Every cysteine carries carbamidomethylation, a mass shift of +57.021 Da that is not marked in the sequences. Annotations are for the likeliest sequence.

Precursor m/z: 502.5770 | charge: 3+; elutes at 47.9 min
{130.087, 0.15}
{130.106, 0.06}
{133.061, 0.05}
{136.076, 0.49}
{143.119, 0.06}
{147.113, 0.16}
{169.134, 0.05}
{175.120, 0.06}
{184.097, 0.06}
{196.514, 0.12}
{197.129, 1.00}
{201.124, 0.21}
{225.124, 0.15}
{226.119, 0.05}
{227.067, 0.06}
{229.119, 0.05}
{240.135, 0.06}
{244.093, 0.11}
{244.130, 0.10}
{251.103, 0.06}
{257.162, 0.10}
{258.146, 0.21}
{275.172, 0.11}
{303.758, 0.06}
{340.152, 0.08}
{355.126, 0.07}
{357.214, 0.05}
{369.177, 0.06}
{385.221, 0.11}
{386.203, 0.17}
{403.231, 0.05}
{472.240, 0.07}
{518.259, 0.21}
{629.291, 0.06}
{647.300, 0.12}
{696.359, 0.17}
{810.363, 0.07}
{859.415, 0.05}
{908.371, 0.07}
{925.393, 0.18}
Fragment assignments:
y1 +K: 147.113
y2 +Q: 275.172
y3 +Q: 403.231
y4 +D: 518.259
y5 +E: 647.300
y6 +Y: 810.363
y7 +D: 925.393
b2 +(pyro)-QI: 225.124
b3 +D: 340.152
b6 +LKD: 696.359
b7 +Y: 859.415
y1-17: 130.087
y2-18: 257.162
y2-17: 258.146
y3-18: 385.221
y3-17: 386.203
y5-18: 629.291
y7-17: 908.371
a2: 197.129
ID-28 internal: 201.124
ID internal: 229.119
DQ internal: 244.093
KD internal: 244.130
DLK internal: 357.214
DLKD internal: 472.240
imm Y: 136.076
Interpretation: (pyro)-QIDLKDYEDQQK
Probability correct: 99%
Elemental formula: C65H100N16O25
Calculated mass: 1504.7046 Da
Error: +3.1 ppm
Cleavages seen: 9 of 11
Precursor neutral mass: 1504.709 Da

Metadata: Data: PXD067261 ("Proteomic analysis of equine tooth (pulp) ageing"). The sample derives from Equus caballus. For digestion, trypsin was used. Source instrument: Q Exactive HF.